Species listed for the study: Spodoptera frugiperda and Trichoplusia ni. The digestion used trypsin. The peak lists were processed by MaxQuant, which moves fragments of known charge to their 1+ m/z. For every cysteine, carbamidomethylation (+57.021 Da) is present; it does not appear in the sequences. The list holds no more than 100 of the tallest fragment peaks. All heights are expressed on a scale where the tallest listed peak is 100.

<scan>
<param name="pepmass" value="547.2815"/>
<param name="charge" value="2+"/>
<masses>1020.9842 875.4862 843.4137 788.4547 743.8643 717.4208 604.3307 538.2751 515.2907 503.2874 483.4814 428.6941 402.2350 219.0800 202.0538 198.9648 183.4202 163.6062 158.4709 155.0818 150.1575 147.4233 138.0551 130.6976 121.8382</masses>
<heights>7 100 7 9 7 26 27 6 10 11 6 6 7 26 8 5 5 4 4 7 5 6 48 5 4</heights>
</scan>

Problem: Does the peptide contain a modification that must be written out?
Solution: Yes. Modification entry: oxidation on M2.

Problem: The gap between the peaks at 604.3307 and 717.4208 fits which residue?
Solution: A difference of 113.0901 is observed; it matches leucine or isoleucine (L/I), residue mass 113.0841.

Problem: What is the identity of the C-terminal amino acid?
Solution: Lysine, written K.

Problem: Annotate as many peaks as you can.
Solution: [(155.0818, "b2-CH4SO"), (219.0800, "b2"), (402.2350, "y4"), (503.2874, "y5"), (538.2751, "prec-H2O²⁺"), (604.3307, "y6"), (717.4208, "y7"), (788.4547, "y8"), (875.4862, "y9")]

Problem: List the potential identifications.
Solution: AM(ox)SAITTGPTK
Estimated probability: 99%